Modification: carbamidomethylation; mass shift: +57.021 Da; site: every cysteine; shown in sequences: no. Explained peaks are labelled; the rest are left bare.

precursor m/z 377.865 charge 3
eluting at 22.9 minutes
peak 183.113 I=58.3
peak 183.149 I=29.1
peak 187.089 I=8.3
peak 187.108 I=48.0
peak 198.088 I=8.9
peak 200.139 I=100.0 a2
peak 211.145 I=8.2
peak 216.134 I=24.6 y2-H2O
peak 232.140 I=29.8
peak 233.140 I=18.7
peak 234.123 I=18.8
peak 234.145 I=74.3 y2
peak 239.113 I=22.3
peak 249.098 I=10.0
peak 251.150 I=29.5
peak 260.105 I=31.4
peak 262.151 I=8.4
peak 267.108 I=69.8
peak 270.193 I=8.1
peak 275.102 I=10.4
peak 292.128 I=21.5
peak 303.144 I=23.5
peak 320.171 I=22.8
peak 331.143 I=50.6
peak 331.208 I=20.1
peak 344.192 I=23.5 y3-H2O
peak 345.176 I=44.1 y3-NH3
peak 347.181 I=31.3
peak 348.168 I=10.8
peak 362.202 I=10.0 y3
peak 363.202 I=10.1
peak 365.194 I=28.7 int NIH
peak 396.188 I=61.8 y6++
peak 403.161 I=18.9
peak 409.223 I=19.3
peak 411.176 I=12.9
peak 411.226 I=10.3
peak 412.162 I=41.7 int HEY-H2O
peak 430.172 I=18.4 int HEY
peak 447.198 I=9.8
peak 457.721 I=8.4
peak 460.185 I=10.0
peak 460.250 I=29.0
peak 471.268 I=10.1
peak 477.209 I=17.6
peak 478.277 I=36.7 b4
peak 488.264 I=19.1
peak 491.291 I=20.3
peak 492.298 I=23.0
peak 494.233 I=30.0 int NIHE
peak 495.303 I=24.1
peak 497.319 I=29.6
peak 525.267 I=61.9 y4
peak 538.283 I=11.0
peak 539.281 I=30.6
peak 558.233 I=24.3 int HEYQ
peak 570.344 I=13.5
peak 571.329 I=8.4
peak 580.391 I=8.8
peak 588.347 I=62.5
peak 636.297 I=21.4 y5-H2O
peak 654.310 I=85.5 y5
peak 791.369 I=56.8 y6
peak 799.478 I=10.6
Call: LNIHEYQSK
Chance of being right: 0.99
Elemental formula: C50H78N14O16 | Calculated monoisotopic mass: 1130.5720 Da | Share of listed intensity explained: 42% | Bond coverage: 5 of 8 | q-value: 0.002 | Cleavage: one end was not made by the enzyme

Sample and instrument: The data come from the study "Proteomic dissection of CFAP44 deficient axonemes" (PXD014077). The sample under study is from Leishmania mexicana MHOM/GT/2001/U1103. Conditions of this sample: strain: MHOM/GT/2001/U1103 Cas9 T7; material: flagellar skeletons (axonemes) of promastigotes; genotype: parental (Cas9 T7); extract: detergent- and salt-insoluble flagellar skeleton fraction. Protease: trypsin. The spectra come from Q Exactive, and fragmentation was by HCD.